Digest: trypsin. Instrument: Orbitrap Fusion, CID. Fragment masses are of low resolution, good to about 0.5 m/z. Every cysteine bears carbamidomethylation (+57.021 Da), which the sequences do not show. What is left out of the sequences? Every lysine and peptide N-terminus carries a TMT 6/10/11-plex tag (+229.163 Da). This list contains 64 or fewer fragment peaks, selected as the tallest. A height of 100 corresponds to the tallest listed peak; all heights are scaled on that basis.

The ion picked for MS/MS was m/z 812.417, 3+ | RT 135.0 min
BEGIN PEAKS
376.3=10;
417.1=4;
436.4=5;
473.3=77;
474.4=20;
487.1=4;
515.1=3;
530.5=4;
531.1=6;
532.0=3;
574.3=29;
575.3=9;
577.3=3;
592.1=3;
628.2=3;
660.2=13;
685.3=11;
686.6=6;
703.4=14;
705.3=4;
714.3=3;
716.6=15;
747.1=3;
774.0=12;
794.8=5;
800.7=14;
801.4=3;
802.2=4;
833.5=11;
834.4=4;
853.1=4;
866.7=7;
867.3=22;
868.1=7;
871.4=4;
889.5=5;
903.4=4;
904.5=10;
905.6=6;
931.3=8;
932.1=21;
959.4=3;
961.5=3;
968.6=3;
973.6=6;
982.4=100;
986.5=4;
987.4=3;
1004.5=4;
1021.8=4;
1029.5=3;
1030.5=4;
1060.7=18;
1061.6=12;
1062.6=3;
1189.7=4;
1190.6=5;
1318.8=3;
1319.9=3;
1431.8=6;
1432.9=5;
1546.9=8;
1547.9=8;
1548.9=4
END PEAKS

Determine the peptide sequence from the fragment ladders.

The precursor's neutral mass is 2434.229 Da, given m/z 812.417 and charge 3+.

y series | from C-terminus | start H2O + H+ (19.018):
y1 376.3: +357.3 = K(+229.16)
y2 473.3: +97.0 = P
y4 703.4: +230.1 = a mass that would fit D + D, or E + T, or M + V
y5 889.5: +186.1 = W
y6 1004.5: +115.0 = D
From the last y ion up to MH+: 1430.7 = an unresolved gap

b series | from N-terminus | start H+ (1.007):
b(n) 705.3: +704.3 = an unresolved gap
b(n) 833.5: +128.2 = Q
b(n) 904.5: +71.0 = A
b(n) 961.5: +57.0 = G
b(n) 1060.7: +99.2 = V
b(n) 1189.7: +129.0 = E
b(n) 1318.8: +129.1 = E
b(n) 1431.8: +113.0 = L/I
b(n) 1546.9: +115.1 = D

That gives <704.3>QAGVEELDW<230.1>PK; these steps do not settle the rest. I and L are not distinguished.

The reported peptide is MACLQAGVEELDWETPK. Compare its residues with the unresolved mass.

704.3 = (tmt)-MAC(cam)L (calculated 704.355)
230.1 = ET (calculated 230.090)
Whole peptide: calculated 2434.228 Da, measured 2434.229.

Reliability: 0.99
Identified fragments:
mz,ion
376.3,y1
473.3,y2
474.4,y2 M+1
574.3,y3 or b3-H2O
660.2,b10++
685.3,y4-H2O
703.4,y4
705.3,b4
716.6,b11++
774.0,b12++
802.2,y12++
833.5,b5
834.4,b5 M+1
867.3,b13++
889.5,y5
904.5,b6
905.6,b6 M+1
961.5,b7
982.4,b15++
986.5,y6-H2O
987.4,y6-H2O M+1
1004.5,y6
1030.5,b16++
1060.7,b8
1061.6,b8 M+1
1189.7,b9
1318.8,b10
1431.8,b11
1432.9,b11 M+1
1546.9,b12
1547.9,b12 M+1